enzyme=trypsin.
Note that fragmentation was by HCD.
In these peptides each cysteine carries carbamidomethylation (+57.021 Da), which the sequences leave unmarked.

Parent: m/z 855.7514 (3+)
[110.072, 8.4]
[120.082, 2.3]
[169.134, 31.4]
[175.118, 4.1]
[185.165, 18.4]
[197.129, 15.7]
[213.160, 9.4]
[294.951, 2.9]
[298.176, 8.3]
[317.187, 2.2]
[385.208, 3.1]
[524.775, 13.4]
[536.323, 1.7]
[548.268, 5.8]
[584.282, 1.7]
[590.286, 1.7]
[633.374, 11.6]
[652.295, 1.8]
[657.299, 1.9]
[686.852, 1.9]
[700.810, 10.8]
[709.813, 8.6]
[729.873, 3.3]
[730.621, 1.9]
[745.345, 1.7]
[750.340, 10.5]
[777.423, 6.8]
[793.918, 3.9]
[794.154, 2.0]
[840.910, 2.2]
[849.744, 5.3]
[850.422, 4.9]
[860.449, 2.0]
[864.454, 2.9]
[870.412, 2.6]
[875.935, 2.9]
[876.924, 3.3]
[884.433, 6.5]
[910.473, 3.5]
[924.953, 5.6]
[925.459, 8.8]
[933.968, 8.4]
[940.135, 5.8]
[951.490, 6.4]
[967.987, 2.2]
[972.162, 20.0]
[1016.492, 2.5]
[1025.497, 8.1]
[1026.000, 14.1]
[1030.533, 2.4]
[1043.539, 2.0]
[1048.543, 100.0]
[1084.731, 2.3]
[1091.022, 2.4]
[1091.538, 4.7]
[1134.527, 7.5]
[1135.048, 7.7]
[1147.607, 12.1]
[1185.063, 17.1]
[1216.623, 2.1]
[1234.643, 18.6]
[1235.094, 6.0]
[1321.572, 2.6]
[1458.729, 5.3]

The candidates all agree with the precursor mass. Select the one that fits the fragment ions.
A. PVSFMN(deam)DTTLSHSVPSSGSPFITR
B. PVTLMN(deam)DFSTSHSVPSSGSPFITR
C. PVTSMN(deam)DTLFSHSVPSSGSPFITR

Answer: C

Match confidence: 99%
What each peak is: 1048.543 -> y(10), 169.134 -> a(2), 1234.643 -> y(12), 1185.063 -> y(22)²⁺, 197.129 -> b(2), 1026.000 -> y(19)²⁺ iso1, 524.775 -> y(10)²⁺, 1147.607 -> y(11), 633.374 -> y(5), 700.810 -> b(13)-H2O²⁺, 750.340 -> b(14)-H2O²⁺, 709.813 -> b(13)²⁺, 110.072 -> imm H, 298.176 -> b(3), 1025.497 -> y(19)²⁺, 1134.527 -> y(21)²⁺, 777.423 -> y(7), 951.490 -> y(9), 849.744 -> p-H2O³⁺, 1458.729 -> y(14), 175.118 -> y(1), 910.473 -> y(17)²⁺, 729.873 -> y(14)²⁺, 385.208 -> b(4), 864.454 -> y(8), 1016.492 -> y(19)-H2O²⁺, 1091.022 -> y(20)²⁺, 1030.533 -> y(10)-H2O, 120.082 -> imm F, 967.987 -> y(18)²⁺, 317.187 -> y(5)²⁺, 1216.623 -> y(12)-H2O, 657.299 -> b(12)-H2O²⁺, 536.323 -> y(4)